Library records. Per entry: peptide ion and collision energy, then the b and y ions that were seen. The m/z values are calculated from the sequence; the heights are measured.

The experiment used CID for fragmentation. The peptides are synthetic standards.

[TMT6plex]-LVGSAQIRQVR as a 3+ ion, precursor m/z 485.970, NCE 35
-----
	m=175.12 i=25 "y1"
	m=274.19 i=6 "y2"
	m=279.68 i=3 "y4^2"
	m=336.22 i=5 "y5^2"
	m=343.25 i=18 "b1"
	m=400.25 i=3 "y6^2"
	m=402.25 i=18 "y3"
	m=435.77 i=6 "y7^2"
	m=442.32 i=17 "b2"
	m=499.34 i=27 "b3"
	m=507.79 i=13 "y9^2"
	m=527.83 i=14 "b8^2"
	m=557.33 i=61 "y10^2"
	m=558.35 i=6 "y4"
	m=586.38 i=37 "b4"
	m=591.86 i=56 "b9^2"
	m=641.40 i=100 "b10^2"
	m=657.41 i=25 "b5"
	m=671.43 i=2 "y5"
	m=785.47 i=22 "b6"
	m=898.56 i=2 "b7"
-----

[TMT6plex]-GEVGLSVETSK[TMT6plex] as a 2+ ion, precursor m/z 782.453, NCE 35
-----
	m=287.19 i=13 "b1"
	m=376.28 i=34 "y1"
	m=416.23 i=89 "b2"
	m=440.25 i=1 "y6^2"
	m=463.31 i=32 "y2"
	m=496.79 i=4 "y7^2"
	m=515.30 i=51 "b3"
	m=525.31 i=1 "y8^2"
	m=564.36 i=86 "y3"
	m=572.32 i=64 "b4"
	m=574.84 i=1 "y9^2"
	m=639.36 i=2 "y10^2"
	m=685.41 i=71 "b5"
	m=693.40 i=65 "y4"
	m=772.44 i=37 "b6"
	m=792.47 i=29 "y5"
	m=871.51 i=29 "b7"
	m=879.50 i=95 "y6"
	m=992.58 i=27 "y7"
	m=1000.55 i=67 "b8"
	m=1049.60 i=100 "y8"
	m=1101.60 i=16 "b9"
	m=1148.67 i=48 "y9"
	m=1188.63 i=15 "b10"
	m=1277.71 i=8 "y10"
-----

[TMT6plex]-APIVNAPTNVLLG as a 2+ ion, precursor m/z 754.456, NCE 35
-----
	m=301.21 i=10 "b1"
	m=302.21 i=10 "y3"
	m=511.34 i=20 "b3"
	m=610.41 i=30 "b4"
	m=713.42 i=50 "y7"
	m=724.46 i=30 "b5"
	m=784.46 i=20 "y8"
	m=795.49 i=100 "b6"
	m=898.50 i=10 "y9"
	m=997.57 i=20 "y10"
	m=1206.70 i=30 "b10"
	m=1207.70 i=40 "y12"
-----

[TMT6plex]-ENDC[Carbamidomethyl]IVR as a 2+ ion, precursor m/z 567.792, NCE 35
-----
	m=175.12 i=14 "y1"
	m=274.19 i=3 "y2"
	m=331.67 i=4 "y5^2"
	m=359.21 i=9 "b1"
	m=387.27 i=4 "y3"
	m=388.69 i=2 "y6^2"
	m=473.26 i=8 "b2"
	m=547.30 i=100 "y4"
	m=588.28 i=99 "b3"
	m=662.33 i=5 "y5"
	m=748.31 i=20 "b4"
	m=776.37 i=14 "y6"
	m=861.40 i=38 "b5"
	m=960.47 i=39 "b6"
-----

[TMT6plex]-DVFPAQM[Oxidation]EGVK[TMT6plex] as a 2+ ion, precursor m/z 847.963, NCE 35
-----
	m=345.20 i=36 "b1"
	m=376.28 i=21 "y1"
	m=444.27 i=43 "b2"
	m=532.37 i=29 "y3"
	m=591.33 i=100 "b3"
	m=661.41 i=7 "y4"
	m=759.42 i=7 "b5"
	m=808.44 i=14 "y5"
	m=887.48 i=14 "b6"
	m=1104.59 i=79 "y8"
	m=1163.56 i=14 "b8"
	m=1251.66 i=14 "y9"
	m=1319.65 i=14 "b10"
	m=1350.73 i=14 "y10"
-----

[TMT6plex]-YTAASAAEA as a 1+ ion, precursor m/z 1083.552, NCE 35
-----
	m=393.23 i=7 "b1"
	m=494.28 i=15 "b2"
	m=565.32 i=22 "b3"
	m=636.36 i=38 "b4"
	m=691.33 i=1 "y8"
	m=723.39 i=38 "b5"
	m=794.42 i=51 "b6"
	m=865.46 i=79 "b7"
	m=994.50 i=100 "b8"
-----

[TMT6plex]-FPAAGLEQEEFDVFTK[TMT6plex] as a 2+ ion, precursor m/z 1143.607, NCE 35
-----
	m=376.28 i=18 "y1"
	m=377.24 i=39 "b1"
	m=474.29 i=5 "b2"
	m=477.32 i=31 "y2"
	m=545.33 i=22 "b3"
	m=616.37 i=28 "b4"
	m=624.39 i=55 "y3"
	m=673.39 i=24 "b5"
	m=686.35 i=1 "y9^2"
	m=723.46 i=100 "y4"
	m=786.47 i=25 "b6"
	m=838.49 i=27 "y5"
	m=871.45 i=2 "y13^2"
	m=906.96 i=2 "y14^2"
	m=915.51 i=42 "b7"
	m=955.49 i=76 "y15^2"
	m=985.56 i=41 "y6"
	m=1043.57 i=34 "b8"
	m=1114.60 i=33 "y7"
	m=1172.61 i=18 "b9"
	m=1243.64 i=27 "y8"
	m=1301.66 i=24 "b10"
	m=1371.70 i=29 "y9"
	m=1448.73 i=16 "b11"
	m=1500.74 i=27 "y10"
	m=1563.75 i=74 "b12"
	m=1613.83 i=9 "y11"
	m=1662.82 i=24 "b13"
	m=1670.85 i=37 "y12"
	m=1741.88 i=13 "y13"
	m=1809.89 i=16 "b14"
	m=1812.92 i=4 "y14"
	m=1909.97 i=79 "y15"
	m=1910.94 i=64 "b15"
-----

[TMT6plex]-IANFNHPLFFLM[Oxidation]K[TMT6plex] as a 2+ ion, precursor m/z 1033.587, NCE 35
-----
	m=376.28 i=12 "y1"
	m=528.33 i=12 "b3"
	m=675.40 i=12 "b4"
	m=789.45 i=38 "b5"
	m=862.46 i=12 "y12^2"
	m=926.50 i=100 "b6"
	m=930.53 i=12 "y5"
	m=1136.64 i=12 "b8"
	m=1140.67 i=75 "y7"
	m=1277.73 i=12 "y8"
	m=1283.71 i=12 "b9"
	m=1430.78 i=12 "b10"
-----

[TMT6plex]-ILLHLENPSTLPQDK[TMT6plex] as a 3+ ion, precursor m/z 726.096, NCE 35
-----
	m=343.25 i=6 "b1"
	m=353.74 i=6 "b4^2"
	m=358.71 i=14 "y4^2"
	m=376.28 i=13 "y1"
	m=410.29 i=5 "b5^2"
	m=415.25 i=2 "y5^2"
	m=456.34 i=2 "b2"
	m=474.81 i=9 "b6^2"
	m=491.30 i=6 "y2"
	m=531.83 i=27 "b7^2"
	m=557.82 i=8 "y8^2"
	m=569.42 i=7 "b3"
	m=580.36 i=15 "b8^2"
	m=614.84 i=16 "y9^2"
	m=619.36 i=4 "y3"
	m=623.87 i=36 "b9^2"
	m=674.40 i=16 "b10^2"
	m=679.36 i=1 "y10^2"
	m=706.48 i=11 "b4"
	m=716.41 i=100 "y4"
	m=735.90 i=1 "y11^2"
	m=779.46 i=2 "b12^2"
	m=819.57 i=4 "b5"
	m=829.50 i=11 "y5"
	m=843.49 i=4 "b13^2"
	m=901.01 i=3 "b14^2"
	m=930.55 i=8 "y6"
	m=948.61 i=8 "b6"
	m=1017.58 i=3 "y7"
	m=1062.65 i=13 "b7"
	m=1114.63 i=10 "y8"
	m=1228.67 i=3 "y9"
	m=1460.87 i=2 "b11"
-----

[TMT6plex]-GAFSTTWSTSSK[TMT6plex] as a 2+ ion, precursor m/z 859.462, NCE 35
-----
	m=287.19 i=13 "b1"
	m=358.23 i=39 "b2"
	m=376.28 i=26 "y1"
	m=462.75 i=5 "y6^2"
	m=463.31 i=27 "y2"
	m=505.30 i=38 "b3"
	m=513.28 i=1 "y7^2"
	m=550.34 i=36 "y3"
	m=563.80 i=2 "y8^2"
	m=592.33 i=40 "b4"
	m=607.32 i=4 "y9^2"
	m=651.39 i=42 "y4"
	m=693.38 i=39 "b5"
	m=738.42 i=100 "y5"
	m=794.42 i=55 "b6"
	m=924.50 i=84 "y6"
	m=980.50 i=39 "b7"
	m=1025.55 i=59 "y7"
	m=1067.54 i=29 "b8"
	m=1126.59 i=28 "y8"
	m=1168.58 i=9 "b9"
	m=1213.63 i=60 "y9"
	m=1255.62 i=11 "b10"
	m=1342.65 i=12 "b11"
	m=1360.69 i=42 "y10"
	m=1431.73 i=12 "y11"
-----

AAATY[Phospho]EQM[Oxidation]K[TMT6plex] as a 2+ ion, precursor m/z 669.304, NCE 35
-----
	m=214.12 i=1 "b3"
	m=315.17 i=6 "b4"
	m=376.28 i=43 "y1"
	m=512.22 i=5 "y5^2"
	m=523.31 i=30 "y2"
	m=558.20 i=10 "b5"
	m=562.75 i=100 "y6^2"
	m=598.27 i=93 "y7^2"
	m=633.79 i=15 "y8^2"
	m=651.37 i=75 "y3"
	m=687.24 i=7 "b6"
	m=780.41 i=47 "y4"
	m=815.30 i=11 "b7"
	m=962.33 i=17 "b8"
	m=1023.44 i=25 "y5"
	m=1124.49 i=5 "y6"
-----

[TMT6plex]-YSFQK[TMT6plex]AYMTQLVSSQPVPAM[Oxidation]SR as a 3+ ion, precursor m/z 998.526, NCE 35
-----
	m=393.23 i=2 "b1"
	m=480.22 i=2 "y4"
	m=556.83 i=5 "b5^2"
	m=577.28 i=25 "y5"
	m=592.35 i=12 "b6^2"
	m=627.33 i=2 "b3"
	m=673.88 i=15 "b7^2"
	m=676.34 i=2 "y6"
	m=739.40 i=14 "b8^2"
	m=755.39 i=4 "b4"
	m=773.40 i=55 "y7"
	m=789.92 i=10 "b9^2"
	m=853.95 i=80 "b10^2"
	m=901.46 i=11 "y8"
	m=910.49 i=59 "b11^2"
	m=941.46 i=1 "y17^2"
	m=960.03 i=100 "b12^2"
	m=988.49 i=3 "y9"
	m=1003.54 i=23 "b13^2"
	m=1047.06 i=10 "b14^2"
	m=1075.52 i=32 "y10"
	m=1111.09 i=57 "b15^2"
	m=1112.65 i=16 "b5"
	m=1120.09 i=2 "y18^2"
	m=1159.62 i=4 "b16^2"
	m=1174.59 i=17 "y11"
	m=1183.69 i=4 "b6"
	m=1209.15 i=74 "b17^2"
	m=1257.68 i=2 "b18^2"
	m=1287.67 i=6 "y12"
	m=1293.20 i=2 "b19^2"
	m=1301.17 i=4 "y21^2"
	m=1346.75 i=3 "b7"
	m=1366.71 i=3 "b20^2"
	m=1410.23 i=2 "b21^2"
	m=1415.73 i=2 "y13"
	m=1477.79 i=4 "b8"
	m=1516.78 i=3 "y14"
	m=1578.84 i=2 "b9"
	m=1647.82 i=1 "y15"
	m=1706.90 i=1 "b10"
	m=1819.98 i=1 "b11"
-----

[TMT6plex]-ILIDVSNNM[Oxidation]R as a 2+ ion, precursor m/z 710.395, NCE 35
-----
	m=322.15 i=3 "y2"
	m=343.25 i=25 "b1"
	m=436.20 i=2 "y3"
	m=456.34 i=20 "b2"
	m=550.24 i=2 "y4"
	m=569.42 i=16 "b3"
	m=637.27 i=10 "y5"
	m=684.45 i=100 "b4"
	m=736.34 i=65 "y6"
	m=783.52 i=12 "b5"
	m=851.37 i=12 "y7"
	m=870.55 i=5 "b6"
	m=964.45 i=15 "y8"
	m=984.59 i=3 "b7"
	m=1077.54 i=25 "y9"
	m=1098.64 i=4 "b8"
	m=1245.67 i=5 "b9"
-----

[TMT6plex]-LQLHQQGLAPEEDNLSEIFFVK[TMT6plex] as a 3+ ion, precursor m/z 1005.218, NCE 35
-----
	m=343.25 i=2 "b1"
	m=361.23 i=4 "b4^2"
	m=376.28 i=27 "y1"
	m=425.26 i=6 "b5^2"
	m=471.31 i=13 "b2"
	m=475.34 i=24 "y2"
	m=489.29 i=12 "b6^2"
	m=517.80 i=29 "b7^2"
	m=574.34 i=38 "b8^2"
	m=584.40 i=13 "b3"
	m=609.86 i=64 "b9^2"
	m=622.41 i=41 "y3"
	m=658.39 i=1 "b10^2"
	m=721.46 i=20 "b4"
	m=722.91 i=11 "b11^2"
	m=769.48 i=86 "y4"
	m=785.42 i=2 "y11^2"
	m=787.43 i=12 "b12^2"
	m=844.94 i=32 "b13^2"
	m=849.51 i=11 "b5"
	m=849.94 i=4 "y12^2"
	m=882.57 i=30 "y5"
	m=898.47 i=36 "y13^2"
	m=901.97 i=31 "b14^2"
	m=933.99 i=16 "y14^2"
	m=958.51 i=37 "b15^2"
	m=977.57 i=10 "b6"
	m=990.53 i=1 "y15^2"
	m=1011.61 i=10 "y6"
	m=1034.59 i=5 "b7"
	m=1066.54 i=55 "b17^2"
	m=1083.07 i=2 "y17^2"
	m=1098.64 i=48 "y7"
	m=1123.09 i=100 "b18^2"
	m=1147.68 i=29 "b8"
	m=1196.62 i=56 "b19^2"
	m=1211.72 i=9 "y8"
	m=1215.63 i=4 "y19^2"
	m=1218.72 i=76 "b9"
	m=1270.16 i=50 "b20^2"
	m=1272.17 i=1 "y20^2"
	m=1319.69 i=49 "b21^2"
	m=1325.77 i=13 "y9"
	m=1336.20 i=1 "y21^2"
	m=1440.79 i=8 "y10"
	m=1444.81 i=2 "b11"
	m=1569.84 i=4 "y11"
	m=1573.85 i=2 "b12"
	m=1688.88 i=2 "b13"
	m=1795.93 i=28 "y13"
	m=1866.97 i=6 "y14"
-----